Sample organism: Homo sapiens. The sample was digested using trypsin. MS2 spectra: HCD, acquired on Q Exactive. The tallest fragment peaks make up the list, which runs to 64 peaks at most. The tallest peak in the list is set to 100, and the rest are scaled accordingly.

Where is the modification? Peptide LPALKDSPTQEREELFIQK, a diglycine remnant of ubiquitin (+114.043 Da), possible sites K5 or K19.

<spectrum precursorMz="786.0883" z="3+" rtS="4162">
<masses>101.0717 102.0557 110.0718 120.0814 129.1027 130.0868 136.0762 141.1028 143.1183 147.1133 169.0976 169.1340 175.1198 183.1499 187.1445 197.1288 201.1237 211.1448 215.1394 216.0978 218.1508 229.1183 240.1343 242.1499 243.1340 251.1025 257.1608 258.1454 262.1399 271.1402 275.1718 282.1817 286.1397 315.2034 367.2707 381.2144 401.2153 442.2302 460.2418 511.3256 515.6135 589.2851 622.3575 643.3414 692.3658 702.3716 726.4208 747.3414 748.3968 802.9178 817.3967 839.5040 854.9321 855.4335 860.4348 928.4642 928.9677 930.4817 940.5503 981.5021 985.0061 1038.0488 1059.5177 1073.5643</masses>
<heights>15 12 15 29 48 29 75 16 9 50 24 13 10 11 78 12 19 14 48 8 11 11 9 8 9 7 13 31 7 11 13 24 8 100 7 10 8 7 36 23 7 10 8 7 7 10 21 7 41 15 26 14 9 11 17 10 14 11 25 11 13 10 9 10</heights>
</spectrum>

The modification must be on K5, not on K19, to fit y1 at 147.1133, y13(2+) at 802.9178 and y14(2+) at 860.4348. The modification is placed on K5, which gives LPALK[GG]DSPTQEREELFIQK.

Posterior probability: 99%
Peak identities: {"y1": 147.1133, "y1-H2O": 129.1027, "y18(3+)": 748.3968, "y2-NH3": 258.1454, "immonium F": 120.0814, "y1-NH3": 130.0868, "b3": 282.1817, "y14(2+)": 860.4348, "immonium Q": 101.0717, "y13(2+)": 802.9178, "b2": 211.1448, "b16(2+)": 985.0061, "y2": 275.1718, "y2-H2O": 257.1608, "immonium E": 102.0557, "y15(2+)": 981.5021, "b14(2+) isotope": 855.4335, "a2": 183.1499, "y17(2+)": 1073.5643, "y16(2+)": 1038.0488, "b14(2+)": 854.9321, "int SPT": 286.1397, "y16(3+)": 692.3658}